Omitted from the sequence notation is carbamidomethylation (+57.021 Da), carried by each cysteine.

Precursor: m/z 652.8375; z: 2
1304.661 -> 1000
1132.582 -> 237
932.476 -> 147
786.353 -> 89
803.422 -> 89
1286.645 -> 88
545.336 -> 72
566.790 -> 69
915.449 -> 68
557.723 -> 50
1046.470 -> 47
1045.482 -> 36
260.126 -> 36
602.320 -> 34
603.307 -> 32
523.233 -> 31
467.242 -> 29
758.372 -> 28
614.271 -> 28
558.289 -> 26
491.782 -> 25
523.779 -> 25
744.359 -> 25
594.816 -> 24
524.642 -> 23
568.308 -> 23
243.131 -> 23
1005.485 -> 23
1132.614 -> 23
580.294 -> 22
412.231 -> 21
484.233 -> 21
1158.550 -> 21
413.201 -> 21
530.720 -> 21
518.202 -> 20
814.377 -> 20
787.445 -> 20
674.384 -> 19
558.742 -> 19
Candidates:
1. TASLEEEREIK [almost certain]
Mods: none
Chemical formula: C54H93N15O22
Monoisotopic mass: 1303.6620 Da
Precursor error: -1.2 ppm
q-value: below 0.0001
Organism: Bos taurus
Order not fixed by the main ion series: R8-E9
Fragment ions:
260.126 b3
484.233 b5-H2O
545.336 y4
558.289 y9-NH3²⁺
566.790 y9²⁺
602.320 y10²⁺
674.384 y5
803.422 y6
915.449 y7-NH3
932.476 y7
1045.482 b9
1132.582 y9
1158.550 b10
1304.661 precursor

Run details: Source species: Bos taurus. Enzymatic digestion was performed using trypsin. MS used: timsTOF.